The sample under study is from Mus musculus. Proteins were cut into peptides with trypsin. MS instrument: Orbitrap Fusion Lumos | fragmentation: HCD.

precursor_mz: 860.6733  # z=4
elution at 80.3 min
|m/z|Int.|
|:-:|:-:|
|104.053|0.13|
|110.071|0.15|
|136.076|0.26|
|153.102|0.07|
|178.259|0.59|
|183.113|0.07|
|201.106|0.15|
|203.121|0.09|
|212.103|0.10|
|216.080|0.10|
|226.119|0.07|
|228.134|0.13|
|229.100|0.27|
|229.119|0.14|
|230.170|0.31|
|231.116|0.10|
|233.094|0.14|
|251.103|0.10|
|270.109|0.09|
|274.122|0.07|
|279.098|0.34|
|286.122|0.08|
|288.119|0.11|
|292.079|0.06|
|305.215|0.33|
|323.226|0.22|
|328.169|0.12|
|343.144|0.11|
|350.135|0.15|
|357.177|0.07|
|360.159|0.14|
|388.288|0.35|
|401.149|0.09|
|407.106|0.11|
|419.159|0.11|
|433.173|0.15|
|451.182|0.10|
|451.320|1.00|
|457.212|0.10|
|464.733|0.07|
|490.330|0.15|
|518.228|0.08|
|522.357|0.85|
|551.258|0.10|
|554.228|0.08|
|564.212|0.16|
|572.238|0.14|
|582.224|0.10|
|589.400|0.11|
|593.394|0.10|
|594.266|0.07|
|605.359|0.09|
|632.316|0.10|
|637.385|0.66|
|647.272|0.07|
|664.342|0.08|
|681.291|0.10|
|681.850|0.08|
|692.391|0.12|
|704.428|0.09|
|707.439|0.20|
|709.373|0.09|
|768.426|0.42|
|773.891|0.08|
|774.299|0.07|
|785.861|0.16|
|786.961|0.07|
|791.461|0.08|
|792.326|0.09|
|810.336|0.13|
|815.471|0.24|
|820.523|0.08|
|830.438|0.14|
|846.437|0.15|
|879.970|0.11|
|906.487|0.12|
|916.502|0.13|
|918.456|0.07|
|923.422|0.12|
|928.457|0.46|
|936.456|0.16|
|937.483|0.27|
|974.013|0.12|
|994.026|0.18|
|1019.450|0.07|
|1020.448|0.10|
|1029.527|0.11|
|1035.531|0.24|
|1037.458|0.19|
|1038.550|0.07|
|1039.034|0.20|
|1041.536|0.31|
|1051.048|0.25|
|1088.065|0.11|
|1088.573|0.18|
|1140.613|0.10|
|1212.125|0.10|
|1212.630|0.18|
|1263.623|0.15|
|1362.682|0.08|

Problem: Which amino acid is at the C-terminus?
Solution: K (lysine).

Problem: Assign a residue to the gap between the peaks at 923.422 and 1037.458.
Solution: The residue matching the gap of 114.036 is asparagine (N), residue mass 114.043.

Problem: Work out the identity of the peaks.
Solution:
| m/z | ion |
|---|---|
| 451.320 | y1 +K(tmtpro) |
| 522.357 | y2 +A |
| 637.385 | y3 +D |
| 768.426 | y4 +M |
| 928.457 | y5 +C(cam) |
| 464.733 | y5^2 |
| 1041.536 | y6 +L |
| 1140.613 | y7 +V |
| 786.961 | y8^2 +K(tmtpro) |
| 815.471 | y9^2 +G |
| 916.502 | y11^2 +SD |
| 974.013 | y12^2 +D |
| 1088.065 | y14^2 +VE |
| 279.098 | b2 +YD |
| 350.135 | b3 +A |
| 451.182 | b4 +T |
| 582.224 | b5 +M |
| 681.291 | b6 +V |
| 810.336 | b7 +E |
| 923.422 | b8 +I |
| 1037.458 | b9 +N |
| 1029.527 | y13-H2O^2 |
| 433.173 | b4-H2O |
| 564.212 | b5-H2O |
| 792.326 | b7-H2O |
| 1019.450 | b9-H2O |
| 251.103 | a2 |
| 554.228 | a5 |
| 201.106 | int PM-CO |
| 203.121 | int MV-CO |
| 212.103 | int NP |
| 228.134 | int IN |
| 229.100 | int PM |
| 229.119 | int VE |
| 231.116 | int MV |
| 233.094 | int TM |
| 270.109 | int DAT-H2O |
| 274.122 | int LC(cam) |
| 288.119 | int DAT |
| 292.079 | int C(cam)M |
| 328.169 | int PMV |
| 343.144 | int NPM |
| 357.177 | int EIN |
| 360.159 | int MVE |
| 407.106 | int C(cam)MD |
| 419.159 | int DATM |
| 457.212 | int PMVE |
| 490.330 | int GK(tmtpro) |
| 572.238 | int PMVED |
| 589.400 | int GK(tmtpro)V |
| 605.359 | int DGK(tmtpro) |
| 692.391 | int SDGK(tmtpro) |
| 704.428 | int DGK(tmtpro)V |
| 104.053 | imm(M) |
| 136.076 | imm(Y) |
| 305.215 | intact tag |
| 1088.573 | y14^2 13C |

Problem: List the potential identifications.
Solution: YDATMVEINPMVEDSDGK(tmtpro)VLC(cam)MDAK(tmtpro) [secure, 99%]

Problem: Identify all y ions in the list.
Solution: y1, y2, y3, y4, y5, y6, y7, y8, y9, y11, y12 and y14.

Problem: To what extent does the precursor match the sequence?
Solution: Error -1.0 ppm vs. calculated m/z 860.6742.

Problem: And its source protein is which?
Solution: Succinate--CoA ligase [ADP-forming] subunit beta, mitochondrial (Sucla2, Q9Z2I9), residues 250 to 274.